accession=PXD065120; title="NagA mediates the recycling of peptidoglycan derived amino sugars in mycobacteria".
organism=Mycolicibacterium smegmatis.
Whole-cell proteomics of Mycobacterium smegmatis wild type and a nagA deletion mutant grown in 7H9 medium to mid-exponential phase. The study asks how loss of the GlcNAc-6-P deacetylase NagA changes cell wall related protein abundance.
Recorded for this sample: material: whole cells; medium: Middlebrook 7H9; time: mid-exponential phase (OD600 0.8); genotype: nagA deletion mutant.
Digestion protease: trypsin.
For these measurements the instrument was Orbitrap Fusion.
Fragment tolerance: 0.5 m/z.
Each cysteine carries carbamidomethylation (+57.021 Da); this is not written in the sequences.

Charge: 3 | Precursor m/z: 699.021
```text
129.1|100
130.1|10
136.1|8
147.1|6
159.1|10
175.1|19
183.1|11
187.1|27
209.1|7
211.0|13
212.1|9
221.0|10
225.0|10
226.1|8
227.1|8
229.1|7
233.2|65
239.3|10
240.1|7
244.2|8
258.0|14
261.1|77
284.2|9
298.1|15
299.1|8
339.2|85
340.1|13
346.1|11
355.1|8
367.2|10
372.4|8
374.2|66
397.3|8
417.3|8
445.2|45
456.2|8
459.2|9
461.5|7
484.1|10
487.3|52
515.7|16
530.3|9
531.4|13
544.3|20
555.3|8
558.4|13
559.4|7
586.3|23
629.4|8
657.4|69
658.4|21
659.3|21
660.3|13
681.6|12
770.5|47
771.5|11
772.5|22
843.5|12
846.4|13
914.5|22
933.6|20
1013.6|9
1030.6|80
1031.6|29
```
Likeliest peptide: EGAAIGTAGFTAAMSVEAITAR
Certainty: 90%
PTMs: none
Molecular formula: C89H147N25O31S
Matched intensity: 8%
Bond coverage: 5 of 21
From protein: Alcohol dehydrogenase (MSMEG_2079, A0QU52)
Residues: 122-143
Taxon: Mycolicibacterium smegmatis
Marked peaks:
159.1 a2
175.1 y1
187.1 b2
229.1 y2-NH3
258.0 b3
531.4 y5
846.4 y8